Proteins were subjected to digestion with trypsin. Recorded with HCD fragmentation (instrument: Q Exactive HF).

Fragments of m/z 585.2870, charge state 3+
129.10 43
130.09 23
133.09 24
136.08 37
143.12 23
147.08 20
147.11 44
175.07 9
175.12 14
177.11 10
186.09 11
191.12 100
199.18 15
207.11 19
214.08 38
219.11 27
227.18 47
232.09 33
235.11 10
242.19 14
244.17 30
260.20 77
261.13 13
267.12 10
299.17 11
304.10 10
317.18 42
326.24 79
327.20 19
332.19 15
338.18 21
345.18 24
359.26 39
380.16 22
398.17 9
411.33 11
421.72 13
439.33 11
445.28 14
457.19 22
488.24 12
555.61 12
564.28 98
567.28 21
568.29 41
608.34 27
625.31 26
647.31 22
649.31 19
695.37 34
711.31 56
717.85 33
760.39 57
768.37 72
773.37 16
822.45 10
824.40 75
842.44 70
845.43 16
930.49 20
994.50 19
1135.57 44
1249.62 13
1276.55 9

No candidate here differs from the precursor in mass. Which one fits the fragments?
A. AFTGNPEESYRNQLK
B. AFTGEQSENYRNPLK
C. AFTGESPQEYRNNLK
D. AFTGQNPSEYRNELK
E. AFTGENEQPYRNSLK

D
Matched b and y ions by option: 5 for A, 5 for B, 5 for C, 10 for D and 6 for E.

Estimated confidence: 99%
Interpreted peaks: {"a2": 191.12, "y2": 260.20, "y13(2+)": 768.37, "y9": 1135.57, "y1": 147.11, "y1-H2O": 129.10, "y9(2+)": 568.29, "immonium Y": 136.08, "y12(2+)": 717.85, "b2": 219.11, "y10(2+)": 625.31, "y1-NH3": 130.09, "y2-H2O": 242.19, "y10": 1249.62, "y6": 822.45}